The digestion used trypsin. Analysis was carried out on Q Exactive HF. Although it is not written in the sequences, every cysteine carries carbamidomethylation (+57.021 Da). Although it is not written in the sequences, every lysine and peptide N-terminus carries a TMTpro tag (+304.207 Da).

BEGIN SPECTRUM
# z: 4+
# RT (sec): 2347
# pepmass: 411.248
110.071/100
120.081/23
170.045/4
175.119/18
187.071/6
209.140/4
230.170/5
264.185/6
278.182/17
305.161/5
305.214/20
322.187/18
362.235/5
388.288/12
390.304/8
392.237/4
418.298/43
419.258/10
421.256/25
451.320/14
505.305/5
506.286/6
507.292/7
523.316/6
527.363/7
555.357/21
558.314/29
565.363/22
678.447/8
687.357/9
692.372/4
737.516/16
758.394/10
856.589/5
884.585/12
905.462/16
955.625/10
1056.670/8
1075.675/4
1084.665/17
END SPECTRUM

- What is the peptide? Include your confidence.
  KFAEHVFR, probability 0.99

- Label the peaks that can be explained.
  110.071: immonium H; 558.314: y4; 421.256: y3; 120.081: immonium F; 305.214: whole tag; 175.119: y1; 322.187: y2; 1084.665: b4; 905.462: y7; 737.516: b1; 884.585: b2; 758.394: y6; 955.625: b3; 687.357: y5; 1056.670: a4; 305.161: y2-NH3; 856.589: a2

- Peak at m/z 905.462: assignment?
  The peak at m/z 905.462 comes from y7, that is, the last 7 residues (FAEHVFR), charge 1+.

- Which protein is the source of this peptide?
  Neuron-specific calcium-binding protein hippocalcin (Hpca, P84076), residues 63 to 70; the same sequence is also encoded elsewhere (other genes: 3).

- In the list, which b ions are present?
  b1, b2, b3 and b4.